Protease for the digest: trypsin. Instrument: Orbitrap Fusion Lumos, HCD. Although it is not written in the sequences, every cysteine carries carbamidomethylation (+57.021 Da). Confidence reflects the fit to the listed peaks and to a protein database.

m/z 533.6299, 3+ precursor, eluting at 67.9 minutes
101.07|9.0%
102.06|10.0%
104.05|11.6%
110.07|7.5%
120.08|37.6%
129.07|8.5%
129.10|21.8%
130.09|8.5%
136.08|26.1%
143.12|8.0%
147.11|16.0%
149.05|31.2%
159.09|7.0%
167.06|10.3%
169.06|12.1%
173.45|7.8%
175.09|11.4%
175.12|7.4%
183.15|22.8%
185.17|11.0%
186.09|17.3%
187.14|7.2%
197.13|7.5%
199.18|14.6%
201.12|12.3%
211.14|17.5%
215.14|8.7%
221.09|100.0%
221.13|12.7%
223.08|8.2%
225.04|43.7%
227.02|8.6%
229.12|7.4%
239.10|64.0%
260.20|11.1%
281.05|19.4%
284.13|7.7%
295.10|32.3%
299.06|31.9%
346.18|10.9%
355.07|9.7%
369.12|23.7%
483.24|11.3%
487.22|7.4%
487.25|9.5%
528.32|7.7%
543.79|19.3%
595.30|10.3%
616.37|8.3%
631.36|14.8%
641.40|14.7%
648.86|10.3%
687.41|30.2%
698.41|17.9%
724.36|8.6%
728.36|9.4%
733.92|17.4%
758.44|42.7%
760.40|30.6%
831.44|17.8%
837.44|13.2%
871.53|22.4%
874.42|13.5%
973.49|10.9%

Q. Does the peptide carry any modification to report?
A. The answer is no.

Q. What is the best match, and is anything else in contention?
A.
  GQATEIQIAAENILK	high, 99%

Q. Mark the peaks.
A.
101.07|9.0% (imm. Q)
102.06|10.0% (imm. E)
104.05|11.6% (?)
110.07|7.5% (?)
120.08|37.6% (?)
129.07|8.5% (?)
129.10|21.8% (y1-H2O)
130.09|8.5% (y1-NH3)
136.08|26.1% (?)
143.12|8.0% (?)
147.11|16.0% (y1)
149.05|31.2% (?)
159.09|7.0% (?)
167.06|10.3% (?)
169.06|12.1% (b2-NH3)
173.45|7.8% (?)
175.09|11.4% (?)
175.12|7.4% (?)
183.15|22.8% (?)
185.17|11.0% (?)
186.09|17.3% (b2)
187.14|7.2% (y3++)
197.13|7.5% (?)
199.18|14.6% (?)
201.12|12.3% (?)
211.14|17.5% (?)
215.14|8.7% (?)
221.09|100.0% (?)
221.13|12.7% (?)
223.08|8.2% (?)
225.04|43.7% (?)
227.02|8.6% (?)
229.12|7.4% (?)
239.10|64.0% (?)
260.20|11.1% (y2)
281.05|19.4% (?)
284.13|7.7% (?)
295.10|32.3% (?)
299.06|31.9% (?)
346.18|10.9% (?)
355.07|9.7% (?)
369.12|23.7% (?)
483.24|11.3% (?)
487.22|7.4% (b5)
487.25|9.5% (?)
528.32|7.7% (?)
543.79|19.3% (?)
595.30|10.3% (?)
616.37|8.3% (y5)
631.36|14.8% (?)
641.40|14.7% (?)
648.86|10.3% (?)
687.41|30.2% (y6)
698.41|17.9% (?)
724.36|8.6% (?)
728.36|9.4% (b7)
733.92|17.4% (?)
758.44|42.7% (y7)
760.40|30.6% (?)
831.44|17.8% (?)
837.44|13.2% (?)
871.53|22.4% (y8)
874.42|13.5% (?)
973.49|10.9% (?)